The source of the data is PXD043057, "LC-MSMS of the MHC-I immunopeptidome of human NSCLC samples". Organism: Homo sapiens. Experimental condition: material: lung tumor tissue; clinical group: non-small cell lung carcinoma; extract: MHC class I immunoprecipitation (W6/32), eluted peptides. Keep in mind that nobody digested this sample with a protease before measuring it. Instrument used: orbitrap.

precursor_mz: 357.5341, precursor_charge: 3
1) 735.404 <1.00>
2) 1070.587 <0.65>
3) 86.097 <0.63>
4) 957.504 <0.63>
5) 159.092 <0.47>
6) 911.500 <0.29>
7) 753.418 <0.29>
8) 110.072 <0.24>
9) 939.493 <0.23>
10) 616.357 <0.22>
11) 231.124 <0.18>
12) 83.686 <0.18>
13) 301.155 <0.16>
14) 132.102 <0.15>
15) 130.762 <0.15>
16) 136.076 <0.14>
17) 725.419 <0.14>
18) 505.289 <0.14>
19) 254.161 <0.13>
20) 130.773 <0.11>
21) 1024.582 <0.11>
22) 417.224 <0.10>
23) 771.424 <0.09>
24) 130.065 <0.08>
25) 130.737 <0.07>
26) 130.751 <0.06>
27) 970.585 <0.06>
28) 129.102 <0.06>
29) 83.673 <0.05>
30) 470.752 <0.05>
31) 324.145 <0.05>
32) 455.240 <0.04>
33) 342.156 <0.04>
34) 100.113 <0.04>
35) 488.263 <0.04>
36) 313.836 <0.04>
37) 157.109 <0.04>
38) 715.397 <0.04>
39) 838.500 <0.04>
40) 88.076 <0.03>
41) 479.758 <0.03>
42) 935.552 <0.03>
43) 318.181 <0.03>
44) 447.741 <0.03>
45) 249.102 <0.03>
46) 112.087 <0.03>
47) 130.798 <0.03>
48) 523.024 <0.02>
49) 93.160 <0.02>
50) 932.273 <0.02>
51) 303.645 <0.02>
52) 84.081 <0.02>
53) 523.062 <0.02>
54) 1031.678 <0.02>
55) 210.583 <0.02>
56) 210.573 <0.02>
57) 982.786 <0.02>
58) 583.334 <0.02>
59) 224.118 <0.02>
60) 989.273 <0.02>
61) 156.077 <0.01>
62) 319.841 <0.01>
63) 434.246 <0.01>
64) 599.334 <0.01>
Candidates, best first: {"RPYAKHWL": "99%"}
Modified residues: none; Calculated mass: 1069.5821 Da; Error: -1.6 ppm; Explained intensity: 64%; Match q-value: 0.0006; From protein: DNA-dependent protein kinase catalytic subunit (PRKDC, P78527); Protein positions: 2158-2165; Organism: Homo sapiens; Order not shown by the fragments: R1-P2
Marked peaks: 84.081 (Imm-K-NH3); 86.097 (Imm-L/I); 110.072 (Imm-H); 112.087 (Imm-R-NH3); 132.102 (y1); 136.076 (Imm-Y); 159.092 (Imm-W); 254.161 (b2); 318.181 (y2); 324.145 (int. HW); 417.224 (b3); 455.240 (y3); 488.263 (b4); 583.334 (y4); 599.334 (b5-NH3); 616.357 (b5); 725.419 (a6); 735.404 (b6-H2O); 753.418 (b6); 911.500 (a7); 939.493 (b7); 1070.587 (p)